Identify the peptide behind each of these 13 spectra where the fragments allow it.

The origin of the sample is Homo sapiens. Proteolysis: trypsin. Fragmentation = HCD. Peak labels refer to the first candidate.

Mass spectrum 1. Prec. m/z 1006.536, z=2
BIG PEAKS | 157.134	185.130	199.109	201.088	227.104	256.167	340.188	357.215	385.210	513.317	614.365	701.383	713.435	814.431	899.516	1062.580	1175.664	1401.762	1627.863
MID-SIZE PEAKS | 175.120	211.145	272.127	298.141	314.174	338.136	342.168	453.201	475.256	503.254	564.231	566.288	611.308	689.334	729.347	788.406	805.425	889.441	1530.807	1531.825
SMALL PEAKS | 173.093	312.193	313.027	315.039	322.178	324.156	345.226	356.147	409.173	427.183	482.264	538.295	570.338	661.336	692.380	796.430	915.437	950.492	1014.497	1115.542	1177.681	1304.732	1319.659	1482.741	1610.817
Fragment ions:
* 157.134 = a(2)
* 173.093 = internal AE-CO
* 175.120 = y(1)
* 185.130 = b(2)
* 199.109 = internal TP
* 201.088 = internal AE
* 227.104 = internal EP
* 256.167 = b(3)
* 298.141 = internal AEP
* 314.174 = internal LAE
* 322.178 = internal PEI-H2O
* 324.156 = internal PEP
* 338.136 = internal EPE-H2O
* 340.188 = internal PEI
* 345.226 = y(3)
* 356.147 = internal EPE
* 357.215 = a(4)
* 385.210 = b(4)
* 427.183 = internal AEPE
* 453.201 = internal EPEP
* 482.264 = b(5)
* 503.254 = internal PEIY
* 513.317 = y(5)
* 566.288 = internal PEPEI
* 611.308 = b(6)
* 614.365 = y(6)
* 689.334 = internal PEIYW
* 692.380 = y(12)-H2O^2
* 701.383 = y(12)^2
* 713.435 = y(7)
* 729.347 = internal PEPEIY
* 788.406 = internal PEIYWV
* 805.425 = y(14)-H2O^2
* 814.431 = y(14)^2
* 899.516 = y(8)
* 950.492 = b(9)
* 1062.580 = y(9)
* 1175.664 = y(10)
* 1401.762 = y(12)
* 1530.807 = y(13)
* 1610.817 = y(14)-NH3
* 1627.863 = y(14)
Proposed sequence: ALAEPEPEIYWVTPAGLR (99%)
Cleavages seen: 13 of 17; Protein: Leucine-rich repeat neuronal protein 2 (LRRN2, O75325)

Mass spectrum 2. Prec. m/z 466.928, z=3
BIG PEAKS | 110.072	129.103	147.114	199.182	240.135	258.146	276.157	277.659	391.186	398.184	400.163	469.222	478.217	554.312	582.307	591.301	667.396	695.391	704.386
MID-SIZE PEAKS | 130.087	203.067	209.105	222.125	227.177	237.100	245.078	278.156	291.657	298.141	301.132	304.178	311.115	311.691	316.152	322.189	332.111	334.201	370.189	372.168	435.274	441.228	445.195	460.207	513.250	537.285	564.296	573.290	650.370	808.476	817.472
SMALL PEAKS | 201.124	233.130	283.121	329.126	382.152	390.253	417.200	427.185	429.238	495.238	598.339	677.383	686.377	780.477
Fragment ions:
* 110.072 = imm H
* 129.103 = y(1)-H2O
* 130.087 = y(1)-NH3
* 147.114 = y(1)
* 199.182 = internal LL-CO
* 201.124 = internal LS
* 203.067 = internal SD
* 209.105 = internal HA
* 227.177 = internal LL
* 233.130 = a(2)
* 245.078 = internal DE
* 258.146 = y(2)-H2O
* 276.157 = y(2)
* 291.657 = b(5)^2
* 298.141 = internal LSD-H2O
* 301.132 = internal YH
* 316.152 = internal LSD
* 322.189 = internal HAL
* 332.111 = internal SDE
* 370.189 = a(3)
* 372.168 = internal YHA
* 391.186 = y(3)
* 398.184 = b(3)
* 429.238 = internal LLSD
* 435.274 = internal HALL
* 441.228 = a(4)
* 445.195 = internal LSDE
* 460.207 = y(4)-H2O
* 469.222 = b(4)
* 478.217 = y(4)
* 554.312 = a(5)
* 564.296 = b(5)-H2O
* 573.290 = y(5)-H2O
* 582.307 = b(5)
* 591.301 = y(5)
* 667.396 = a(6)
* 677.383 = b(6)-H2O
* 686.377 = y(6)-H2O
* 695.391 = b(6)
* 704.386 = y(6)
* 780.477 = a(7)
* 808.476 = b(7)
* 817.472 = y(7)
Proposed sequence: PYHALLLLSDEK (99%)
Cleavages seen: 9 of 11; Protein: GATOR1 complex protein NPRL3 (NPRL3, Q12980)

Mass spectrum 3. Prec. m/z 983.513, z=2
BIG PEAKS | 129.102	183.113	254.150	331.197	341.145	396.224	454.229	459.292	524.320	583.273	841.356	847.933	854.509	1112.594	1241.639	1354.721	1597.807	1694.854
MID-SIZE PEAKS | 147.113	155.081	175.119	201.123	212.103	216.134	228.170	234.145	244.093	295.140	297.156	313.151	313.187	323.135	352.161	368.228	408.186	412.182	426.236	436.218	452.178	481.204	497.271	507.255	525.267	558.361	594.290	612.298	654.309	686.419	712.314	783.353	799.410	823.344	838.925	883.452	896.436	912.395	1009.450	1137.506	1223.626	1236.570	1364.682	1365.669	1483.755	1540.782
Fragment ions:
* 129.102 = y(1)-H2O
* 147.113 = y(1)
* 155.081 = internal PG
* 183.113 = b(2)-H2O
* 201.123 = b(2)
* 212.103 = internal PGG
* 216.134 = y(2)-H2O
* 228.170 = internal VK
* 234.145 = y(2)
* 244.093 = internal GGE
* 254.150 = b(3)-H2O
* 297.156 = internal PAGA
* 313.151 = internal SAPG
* 313.187 = y(3)-H2O
* 331.197 = y(3)
* 341.145 = internal PGGE
* 396.224 = internal PAGAV
* 426.236 = b(5)
* 454.229 = internal PGGEI
* 459.292 = y(4)
* 524.320 = internal PAGAVK
* 558.361 = y(5)
* 583.273 = internal PGGEIE
* 594.290 = b(7)-H2O
* 612.298 = b(7)
* 686.419 = y(7)
* 799.410 = y(16)^2
* 838.925 = y(17)-H2O^2
* 847.933 = y(17)^2
* 854.509 = y(9)
* 883.452 = y(18)^2
* 1112.594 = y(11)
* 1223.626 = y(12)-H2O
* 1241.639 = y(12)
* 1354.721 = y(13)
* 1483.755 = y(14)
* 1540.782 = y(15)
* 1597.807 = y(16)
* 1694.854 = y(17)
Proposed sequence: ISAPGGEIEEEPAGAVKPSK (99%)
Cleavages seen: 15 of 19; Protein: Dysferlin (DYSF, O75923)

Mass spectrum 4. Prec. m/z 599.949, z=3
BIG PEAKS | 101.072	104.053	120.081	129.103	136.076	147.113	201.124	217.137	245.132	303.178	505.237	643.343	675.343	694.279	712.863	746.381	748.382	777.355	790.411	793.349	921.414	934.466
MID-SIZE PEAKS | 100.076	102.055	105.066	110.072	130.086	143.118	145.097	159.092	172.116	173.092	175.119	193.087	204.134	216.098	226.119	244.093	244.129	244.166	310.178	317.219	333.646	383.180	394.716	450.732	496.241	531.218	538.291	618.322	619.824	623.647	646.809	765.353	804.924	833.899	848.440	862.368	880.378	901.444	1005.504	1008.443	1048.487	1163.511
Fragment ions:
* 101.072 = imm Q
* 104.053 = imm M
* 120.081 = imm F
* 175.119 = y(1)
* 201.124 = internal IS
* 216.098 = internal DQ-CO
* 217.137 = a(2)
* 244.093 = internal DQ
* 244.129 = internal DK
* 245.132 = b(2)
* 303.178 = y(2)
* 505.237 = y(4)
* 618.322 = y(5)
* 675.343 = y(6)
* 746.381 = y(7)
* 777.355 = y(14)^2
* 833.899 = y(15)^2
* 921.414 = b(8)
* 1048.487 = y(10)
* 1163.511 = y(11)
Proposed sequence: MLFDKN[+0.9840]GNMAGISDQR (98%)
Cleavages seen: 11 of 15; Protein: Heparin cofactor 2 (SERPIND1, P05546)

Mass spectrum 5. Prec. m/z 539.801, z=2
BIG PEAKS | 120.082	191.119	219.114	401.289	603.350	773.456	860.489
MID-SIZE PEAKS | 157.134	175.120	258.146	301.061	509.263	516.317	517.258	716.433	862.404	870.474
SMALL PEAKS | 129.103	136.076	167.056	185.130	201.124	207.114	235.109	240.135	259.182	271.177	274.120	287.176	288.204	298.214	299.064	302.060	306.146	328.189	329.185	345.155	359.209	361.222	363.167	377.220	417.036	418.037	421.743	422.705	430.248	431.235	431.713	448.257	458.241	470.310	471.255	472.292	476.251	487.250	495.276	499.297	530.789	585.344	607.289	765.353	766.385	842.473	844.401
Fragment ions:
* 120.082 = imm F
* 175.120 = y(1)
* 191.119 = a(2)
* 201.124 = internal LS
* 207.114 = internal FS-CO
* 219.114 = b(2)
* 235.109 = internal FS
* 240.135 = internal SGL-H2O
* 258.146 = internal SGL
* 271.177 = y(2)-NH3
* 288.204 = y(2)
* 306.146 = b(3)
* 345.155 = b(4)-H2O
* 363.167 = b(4)
* 401.289 = y(3)
* 421.743 = y(8)-H2O^2
* 448.257 = a(5)
* 458.241 = b(5)-H2O
* 476.251 = b(5)
* 495.276 = y(9)-H2O^2
* 516.317 = y(4)
* 585.344 = y(5)-H2O
* 603.350 = y(5)
* 716.433 = y(6)
* 773.456 = y(7)
* 842.473 = y(8)-H2O
* 860.489 = y(8)
Proposed sequence: AFSGLSN[+0.9840]LLR (99%)
Cleavages seen: 8 of 9; Protein: Leucine-rich repeat neuronal protein 2 (LRRN2, O75325)

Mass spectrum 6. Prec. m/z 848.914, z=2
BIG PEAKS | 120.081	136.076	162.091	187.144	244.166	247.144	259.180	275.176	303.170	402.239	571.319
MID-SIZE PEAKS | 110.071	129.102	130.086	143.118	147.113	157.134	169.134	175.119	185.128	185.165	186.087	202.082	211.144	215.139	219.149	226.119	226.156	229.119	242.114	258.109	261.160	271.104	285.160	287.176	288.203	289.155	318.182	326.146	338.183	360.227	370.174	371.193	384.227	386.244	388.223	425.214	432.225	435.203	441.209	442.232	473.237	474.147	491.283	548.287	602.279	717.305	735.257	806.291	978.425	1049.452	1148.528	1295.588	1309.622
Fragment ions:
* 120.081 = imm F
* 129.102 = y(1)-H2O
* 130.086 = y(1)-NH3
* 147.113 = y(1)
* 162.091 = a(1)
* 186.087 = internal AN
* 219.149 = internal VF-CO
* 226.156 = y(2)-H2O
* 244.166 = y(2)
* 247.144 = internal VF
* 275.176 = a(2)
* 285.160 = b(2)-H2O
* 303.170 = b(2)
* 318.182 = internal FVA
* 360.227 = internal LVF
* 384.227 = b(3)-H2O
* 402.239 = b(3)
* 432.225 = internal FVAN
* 473.237 = y(4)
* 474.147 = internal DEND
* 602.279 = y(5)
* 717.305 = y(6)
* 978.425 = y(8)
* 1049.452 = y(9)
* 1148.528 = y(10)
* 1295.588 = y(11)
Proposed sequence: [+42.0106]-FLVFVANFDENDPK (99%)
Cleavages seen: 10 of 13; Protein: Rab GDP dissociation inhibitor alpha (GDI1, P31150)

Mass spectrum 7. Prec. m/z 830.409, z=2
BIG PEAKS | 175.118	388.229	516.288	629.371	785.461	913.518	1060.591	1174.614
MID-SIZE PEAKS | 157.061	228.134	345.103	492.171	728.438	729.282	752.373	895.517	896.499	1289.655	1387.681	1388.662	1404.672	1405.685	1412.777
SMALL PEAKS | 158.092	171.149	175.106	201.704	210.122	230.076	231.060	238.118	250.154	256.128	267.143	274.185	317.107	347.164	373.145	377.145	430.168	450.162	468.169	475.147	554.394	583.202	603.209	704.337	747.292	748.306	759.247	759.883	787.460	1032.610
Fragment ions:
* 158.092 = y(1)-NH3
* 175.118 = y(1)
* 230.076 = internal ND
* 274.185 = y(2)
* 377.145 = internal DNF
* 388.229 = y(3)
* 516.288 = y(4)
* 583.202 = b(6)-NH3
* 629.371 = y(5)
* 728.438 = y(6)
* 785.461 = y(7)
* 896.499 = y(8)-NH3
* 913.518 = y(8)
* 1060.591 = y(9)
* 1289.655 = y(11)
Proposed sequence: [+43.0058]-GGVNDNFQGVLQNVR (90%)
Cleavages seen: 10 of 14; Protein: Thrombospondin-1 (THBS1, P07996)

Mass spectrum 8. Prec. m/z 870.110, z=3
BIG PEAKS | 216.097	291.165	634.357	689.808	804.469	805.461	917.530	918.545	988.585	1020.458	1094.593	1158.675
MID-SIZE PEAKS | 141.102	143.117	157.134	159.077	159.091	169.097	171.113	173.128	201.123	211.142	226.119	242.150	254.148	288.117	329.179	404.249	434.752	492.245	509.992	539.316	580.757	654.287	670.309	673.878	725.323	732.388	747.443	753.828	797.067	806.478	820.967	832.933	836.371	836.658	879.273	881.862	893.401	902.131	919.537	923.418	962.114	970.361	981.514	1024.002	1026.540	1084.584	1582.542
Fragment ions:
* 216.097 = b(2)
* 242.150 = internal AGL
* 288.117 = internal TGE
* 291.165 = y(3)
* 329.179 = b(3)
* 404.249 = y(4)
* 492.245 = b(4)
* 634.357 = y(6)
* 747.443 = y(7)
* 804.469 = y(8)
* 988.585 = y(10)
* 1020.458 = b(9)
* 1158.675 = y(12)
Proposed sequence: TNLYQDDAVTGEAAGLALGLVMLGSK as its M+1 isotope (90%)
Cleavages seen: 11 of 25; Protein: 26S proteasome non-ATPase regulatory subunit 1 (PSMD1, Q99460)

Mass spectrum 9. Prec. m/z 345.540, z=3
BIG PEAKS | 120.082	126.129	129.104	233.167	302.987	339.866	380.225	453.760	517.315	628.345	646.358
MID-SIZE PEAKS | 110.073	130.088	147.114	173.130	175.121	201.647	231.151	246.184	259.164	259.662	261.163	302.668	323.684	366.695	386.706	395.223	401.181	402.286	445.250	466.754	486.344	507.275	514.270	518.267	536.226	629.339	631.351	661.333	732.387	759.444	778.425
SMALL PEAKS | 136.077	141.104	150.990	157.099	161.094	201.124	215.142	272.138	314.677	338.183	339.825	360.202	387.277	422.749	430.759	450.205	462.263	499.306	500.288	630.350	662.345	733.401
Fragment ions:
* 120.082 = imm F
* 129.104 = y(1)-H2O
* 130.088 = y(1)-NH3
* 147.114 = y(1)
* 201.647 = y(3)^2
* 233.167 = internal FI-CO
* 246.184 = y(2)
* 259.164 = y(4)^2
* 261.163 = internal FI
* 272.138 = internal DR
* 314.677 = y(5)-H2O^2
* 323.684 = y(5)^2
* 339.866 = p-NH3^3
* 380.225 = y(6)^2
* 386.706 = b(6)-NH3^2
* 395.223 = b(6)^2
* 401.181 = internal EDR
* 402.286 = y(3)
* 445.250 = y(7)-NH3^2
* 453.760 = y(7)^2
* 499.306 = y(4)-H2O
* 500.288 = b(4)-H2O
* 514.270 = internal IEDR
* 517.315 = y(4)
* 628.345 = y(5)-H2O
* 646.358 = y(5)
* 759.444 = y(6)
Proposed sequence: KFIEDRVK (99%)
Cleavages seen: 7 of 7; Protein: T-complex protein 1 subunit zeta (CCT6A, P40227)

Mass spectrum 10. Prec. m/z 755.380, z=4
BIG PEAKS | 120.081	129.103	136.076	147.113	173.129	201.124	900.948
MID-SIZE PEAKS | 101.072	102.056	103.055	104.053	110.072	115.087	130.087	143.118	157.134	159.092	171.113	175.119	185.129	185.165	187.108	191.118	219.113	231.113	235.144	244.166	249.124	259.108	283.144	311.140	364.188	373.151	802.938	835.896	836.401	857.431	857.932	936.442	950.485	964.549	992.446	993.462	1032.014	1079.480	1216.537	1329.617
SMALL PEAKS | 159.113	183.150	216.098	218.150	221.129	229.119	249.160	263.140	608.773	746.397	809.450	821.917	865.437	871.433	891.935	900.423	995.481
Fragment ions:
* 101.072 = imm Q
* 102.056 = imm E
* 104.053 = imm M
* 110.072 = imm H
* 136.076 = imm Y
* 175.119 = y(1)
* 216.098 = a(2)
* 364.188 = internal SLY
* 608.773 = y(11)^2
* 821.917 = y(15)^2
* 857.431 = y(16)^2
* 857.932 = y(16)^2 isotope
* 891.935 = y(17)-H2O^2
* 900.948 = y(17)^2
* 950.485 = y(18)^2
* 992.446 = y(9)
* 1032.014 = y(19)^2
* 1079.480 = y(10)
* 1216.537 = y(11)
* 1329.617 = y(12)
Proposed sequence: [+43.0058]-AEDLVGKSLYVSATVILHSGSDMVQAER (90%)
Cleavages seen: 10 of 27; Protein: Complement C3 (C3, P01024)

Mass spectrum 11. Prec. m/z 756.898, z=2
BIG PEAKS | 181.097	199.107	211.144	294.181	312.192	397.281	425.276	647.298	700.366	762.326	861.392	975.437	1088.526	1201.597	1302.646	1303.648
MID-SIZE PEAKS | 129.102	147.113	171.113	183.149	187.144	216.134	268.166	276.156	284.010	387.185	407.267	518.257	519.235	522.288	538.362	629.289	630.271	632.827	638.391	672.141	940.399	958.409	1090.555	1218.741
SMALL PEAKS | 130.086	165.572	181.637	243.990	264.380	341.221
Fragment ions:
* 129.102 = y(1)-H2O
* 130.086 = y(1)-NH3
* 147.113 = y(1)
* 171.113 = internal PT-CO
* 181.097 = internal PT-H2O
* 183.149 = a(2)
* 199.107 = internal PT
* 211.144 = b(2)
* 276.156 = y(2)
* 294.181 = b(3)-H2O
* 312.192 = b(3)
* 341.221 = internal LLN
* 387.185 = y(3)-NH3
* 397.281 = a(4)
* 407.267 = b(4)-H2O
* 425.276 = b(4)
* 519.235 = y(4)
* 538.362 = b(5)
* 629.289 = y(5)-H2O
* 630.271 = y(5)-NH3
* 638.391 = internal PTLLNV
* 647.298 = y(5)
* 700.366 = y(12)^2
* 762.326 = y(6)
* 861.392 = y(7)
* 958.409 = y(8)-NH3
* 975.437 = y(8)
* 1088.526 = y(9)
* 1201.597 = y(10)
* 1302.646 = y(11)
* 1303.648 = y(11) isotope
Proposed sequence: IPTLLNVDQN[+0.9840]QEK (50%) / IPTLLNVDQNQ[+0.9840]EK (35%) / IPTLLNVDQ[+0.9840]NQEK (15%)
Positional isomers that this scan does not fully resolve.
Protein: Cyclin-dependent kinase-like 3 (CDKL3, Q8IVW4)

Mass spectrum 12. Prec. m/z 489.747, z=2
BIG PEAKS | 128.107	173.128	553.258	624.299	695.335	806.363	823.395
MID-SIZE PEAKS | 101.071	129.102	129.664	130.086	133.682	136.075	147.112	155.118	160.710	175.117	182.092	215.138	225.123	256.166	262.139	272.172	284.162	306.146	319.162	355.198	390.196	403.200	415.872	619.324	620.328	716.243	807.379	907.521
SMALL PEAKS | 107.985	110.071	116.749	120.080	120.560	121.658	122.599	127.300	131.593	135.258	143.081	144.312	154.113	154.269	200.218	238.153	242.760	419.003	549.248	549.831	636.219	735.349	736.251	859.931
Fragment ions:
* 101.071 = imm Q
* 128.107 = a(1)
* 129.102 = y(1)-H2O
* 130.086 = y(1)-NH3
* 136.075 = imm Y
* 143.081 = internal AA
* 147.112 = y(1)
* 256.166 = a(2)
* 262.139 = y(2)
* 284.162 = b(2)
* 306.146 = internal AAY
* 319.162 = y(3)
* 355.198 = b(3)
* 390.196 = y(4)
* 403.200 = y(8)-H2O^2
* 553.258 = y(5)
* 624.299 = y(6)
* 695.335 = y(7)
* 806.363 = y(8)-NH3
* 823.395 = y(8)
Proposed sequence: [+42.0106]-LQAAYAGDK (99%)
Cleavages seen: 8 of 8; Protein: Spectrin beta chain, non-erythrocytic 1 (SPTBN1, Q01082)

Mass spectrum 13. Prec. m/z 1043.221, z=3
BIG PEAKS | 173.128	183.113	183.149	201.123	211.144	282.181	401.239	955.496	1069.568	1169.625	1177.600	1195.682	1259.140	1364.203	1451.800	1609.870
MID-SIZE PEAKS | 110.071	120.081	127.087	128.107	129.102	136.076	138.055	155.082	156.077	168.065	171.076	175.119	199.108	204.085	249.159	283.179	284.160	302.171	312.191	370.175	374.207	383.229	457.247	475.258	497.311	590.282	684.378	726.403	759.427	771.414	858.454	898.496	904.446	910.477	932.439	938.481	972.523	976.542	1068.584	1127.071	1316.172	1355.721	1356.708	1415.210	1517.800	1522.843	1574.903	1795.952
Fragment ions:
* 127.087 = internal PG-CO
* 136.076 = imm Y
* 155.082 = internal PG
* 173.128 = a(2)
* 175.119 = y(1)
* 183.113 = b(2)-H2O
* 183.149 = internal PI-CO
* 199.108 = internal TP
* 201.123 = b(2)
* 211.144 = internal PI
* 282.181 = b(3)-H2O
* 283.179 = internal PGK
* 284.160 = internal TVT-H2O
* 302.171 = internal TVT
* 312.191 = internal TPI
* 370.175 = internal SGPQ
* 374.207 = internal PIY
* 383.229 = b(4)-H2O
* 401.239 = b(4)
* 475.258 = internal TPIY
* 497.311 = internal PGKTL
* 590.282 = internal PIYTD
* 684.378 = y(6)
* 726.403 = y(14)^2
* 771.414 = y(7)
* 858.454 = y(8)
* 898.496 = y(18)^2
* 938.481 = y(9)-NH3
* 955.496 = y(9)
* 976.542 = y(20)^2
* 1068.584 = y(10)
* 1069.568 = y(22)^2
* 1127.071 = y(23)^2
* 1169.625 = y(11)
* 1177.600 = y(24)^2
* 1259.140 = y(25)^2
* 1364.203 = y(27)^2
* 1451.800 = y(14)
* 1522.843 = y(15)
* 1609.870 = y(16)
* 1795.952 = y(18)
Proposed sequence: VTVTPIYTDGEGVSVSAPGKTLPSSGPQNLR (99%)
Cleavages seen: 18 of 30; Protein: Collagen alpha-1(XIV) chain (COL14A1, Q05707)